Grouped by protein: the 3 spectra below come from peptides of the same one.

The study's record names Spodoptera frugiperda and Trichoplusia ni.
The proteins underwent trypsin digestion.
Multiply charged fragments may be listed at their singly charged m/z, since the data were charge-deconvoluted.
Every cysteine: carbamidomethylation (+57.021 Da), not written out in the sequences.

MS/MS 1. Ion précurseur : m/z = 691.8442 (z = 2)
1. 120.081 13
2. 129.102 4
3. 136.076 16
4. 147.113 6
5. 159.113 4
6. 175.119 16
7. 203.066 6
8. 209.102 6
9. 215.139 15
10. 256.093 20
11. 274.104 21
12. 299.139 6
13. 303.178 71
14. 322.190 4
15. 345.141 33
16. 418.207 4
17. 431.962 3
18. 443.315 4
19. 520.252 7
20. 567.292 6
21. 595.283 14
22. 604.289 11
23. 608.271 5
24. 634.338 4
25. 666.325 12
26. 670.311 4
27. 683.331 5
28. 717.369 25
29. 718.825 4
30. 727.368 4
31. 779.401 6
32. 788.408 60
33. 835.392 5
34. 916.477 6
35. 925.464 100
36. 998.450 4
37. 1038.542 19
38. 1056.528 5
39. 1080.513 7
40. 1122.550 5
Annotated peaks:
175.119	y1
203.066	b2
209.102	int HA
256.093	b3-H2O
274.104	b3
303.178	y2
322.190	int ALH
345.141	b4
418.207	y3
567.292	a6
595.283	b6
604.289	y4
634.338	y11++
666.325	b7
683.331	precursor-NH3++
717.369	y5
779.401	b8
788.408	y6
925.464	y7
1038.542	y8
1080.513	b10
Plausible peptides:
* DSAALHALWDQR (confidence 99%)

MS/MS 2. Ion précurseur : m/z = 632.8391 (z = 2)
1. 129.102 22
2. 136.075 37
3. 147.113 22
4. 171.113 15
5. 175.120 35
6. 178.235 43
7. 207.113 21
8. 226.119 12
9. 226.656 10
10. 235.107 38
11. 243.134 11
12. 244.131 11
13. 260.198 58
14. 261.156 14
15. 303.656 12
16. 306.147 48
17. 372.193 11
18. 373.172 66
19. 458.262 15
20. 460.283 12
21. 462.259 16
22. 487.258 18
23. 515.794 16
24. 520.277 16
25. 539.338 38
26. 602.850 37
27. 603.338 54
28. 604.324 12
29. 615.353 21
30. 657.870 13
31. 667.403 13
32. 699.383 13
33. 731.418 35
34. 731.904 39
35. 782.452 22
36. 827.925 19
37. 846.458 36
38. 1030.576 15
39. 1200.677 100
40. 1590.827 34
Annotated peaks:
136.075	immonium Y
175.120	y1
207.113	a2
235.107	b2
306.147	b3
515.794	y9++
603.338	y5
731.418	y6
782.452	y7-CH4SO
846.458	y7
1030.576	y9
Plausible peptides:
* YAALDKPM[+15.9949]AIR (confidence 99%)

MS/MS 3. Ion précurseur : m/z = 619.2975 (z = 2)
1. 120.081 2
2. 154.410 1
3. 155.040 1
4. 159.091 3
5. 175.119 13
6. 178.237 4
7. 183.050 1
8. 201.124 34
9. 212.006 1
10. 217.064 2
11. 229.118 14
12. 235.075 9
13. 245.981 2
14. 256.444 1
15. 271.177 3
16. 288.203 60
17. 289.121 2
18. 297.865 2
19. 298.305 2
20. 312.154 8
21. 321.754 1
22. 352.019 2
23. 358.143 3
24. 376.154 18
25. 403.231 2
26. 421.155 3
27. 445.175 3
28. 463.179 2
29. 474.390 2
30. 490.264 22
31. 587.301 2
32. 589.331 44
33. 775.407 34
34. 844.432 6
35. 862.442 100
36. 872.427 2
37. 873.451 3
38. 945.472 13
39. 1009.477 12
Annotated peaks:
159.091	immonium W
175.119	y1
201.124	a2
217.064	int M[+15.9949]S-H2O
229.118	b2
235.075	int M[+15.9949]S
271.177	y2-NH3
288.203	y2
312.154	b3-CH4SO
358.143	b3-H2O
376.154	b3
403.231	y3
421.155	int M[+15.9949]SW
445.175	b4-H2O
490.264	y4
587.301	precursor-CH4SO++
589.331	y5
775.407	y6
844.432	y7-H2O
862.442	y7
945.472	y8-CH4SO
1009.477	y8
Plausible peptides:
* DLM[+15.9949]SWVSDIR (confidence 99%)

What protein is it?
Spectrin alpha chain isoform X1 (LOC113494614, A0A7E5VKL6, Trichoplusia ni).